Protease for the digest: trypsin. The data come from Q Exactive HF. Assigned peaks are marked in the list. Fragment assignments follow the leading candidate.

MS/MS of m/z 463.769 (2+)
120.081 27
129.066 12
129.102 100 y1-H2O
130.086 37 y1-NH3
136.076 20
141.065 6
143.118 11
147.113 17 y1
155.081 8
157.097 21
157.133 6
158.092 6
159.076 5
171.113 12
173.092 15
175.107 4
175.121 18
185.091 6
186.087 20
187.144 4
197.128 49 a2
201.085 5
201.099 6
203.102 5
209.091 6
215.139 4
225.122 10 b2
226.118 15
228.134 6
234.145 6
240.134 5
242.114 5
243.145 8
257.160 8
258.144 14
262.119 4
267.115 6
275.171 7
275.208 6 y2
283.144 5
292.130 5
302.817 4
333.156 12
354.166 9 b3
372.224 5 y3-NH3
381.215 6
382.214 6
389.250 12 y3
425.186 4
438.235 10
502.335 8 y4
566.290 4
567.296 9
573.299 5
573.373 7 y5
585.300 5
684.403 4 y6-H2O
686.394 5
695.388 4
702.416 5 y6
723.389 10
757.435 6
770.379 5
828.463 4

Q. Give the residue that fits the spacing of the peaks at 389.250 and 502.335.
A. The peaks are 113.085 apart, matching leucine or isoleucine (L/I) with residue mass 113.084.

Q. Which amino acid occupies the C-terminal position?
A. Residue: lysine (K).

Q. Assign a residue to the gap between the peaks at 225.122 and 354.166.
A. The spacing comes out at 129.044. That corresponds to glutamate (E), residue mass 129.043.

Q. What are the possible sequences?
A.
#1 [Gln->pyro-Glu]-QIEALNKK (confidence 99%)
Another precursor seems to contribute: GVANFYQK, charge 2, m/z 463.74; its peaks: b2 157.097, b3 228.134, y2 275.171, y3 438.235, y4 585.300, y6 770.379